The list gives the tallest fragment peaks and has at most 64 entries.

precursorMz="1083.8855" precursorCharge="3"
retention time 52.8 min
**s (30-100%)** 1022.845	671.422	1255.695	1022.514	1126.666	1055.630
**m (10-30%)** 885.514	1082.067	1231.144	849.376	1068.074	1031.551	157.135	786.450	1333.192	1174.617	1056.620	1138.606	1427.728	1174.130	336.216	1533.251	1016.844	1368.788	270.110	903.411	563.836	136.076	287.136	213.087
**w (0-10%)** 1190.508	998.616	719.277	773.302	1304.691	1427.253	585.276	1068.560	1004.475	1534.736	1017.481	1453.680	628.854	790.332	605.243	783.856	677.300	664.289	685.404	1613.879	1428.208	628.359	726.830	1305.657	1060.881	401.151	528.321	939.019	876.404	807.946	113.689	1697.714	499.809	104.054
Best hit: ALPDGMGFNALTGEYVNMIEAGIVDPAKVTR
Match probability: 99%
Mods: none | Formula: C143H229N37O45S2 | Calculated monoisotopic mass: 3248.6210 Da | Share of listed intensity explained: 71% | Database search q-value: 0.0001 | Measured neutral mass: 3248.635 Da | Order not shown by the fragments: A1-L2, P3-D4, G5-M6, G13-V16, N17-M18, P26-R31
Interpreted peaks: immonium M = 104.054; immonium Y = 136.076; a(2) = 157.135; int(PD) = 213.087; int(PDG) = 270.110; y(6)++ = 336.216; int(PDGM) = 401.151; y(9)++ = 499.809; y(10)++ = 528.321; y(11)++ = 563.836; b(6) = 585.276; int(PDGMGF) = 605.243; y(12)++ = 628.359; y(6) = 671.422; y(7) = 786.450; y(8) = 885.514; b(9) = 903.411; y(9) = 998.616; y(29)+++ = 1022.514; y(29)+++ iso1 = 1022.845; y(19)++ = 1031.551; y(10) = 1055.630; y(20)++ = 1082.067; y(11) = 1126.666; y(21)++ = 1138.606; y(22)++ = 1174.130; y(23)++ = 1231.144; y(12) = 1255.695; y(24)++ = 1304.691; y(25)++ = 1333.192; y(13) = 1368.788; y(27)++ = 1427.253; y(29)++ = 1533.251; y(15) = 1613.879

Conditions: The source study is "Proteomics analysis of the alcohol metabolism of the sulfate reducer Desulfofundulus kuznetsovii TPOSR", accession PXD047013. Material from Desulfofundulus sp. TPOSR was analysed. Recorded for this sample: strain: TPOSR (DSM 110707); genome: GCF_011393055.1; material: cells; treatment: lactate (20 mM) as electron donor; time: mid-exponential phase. Proteolysis was carried out with trypsin. Fragmentation by HCD; spectra measured on Orbitrap Exploris 480.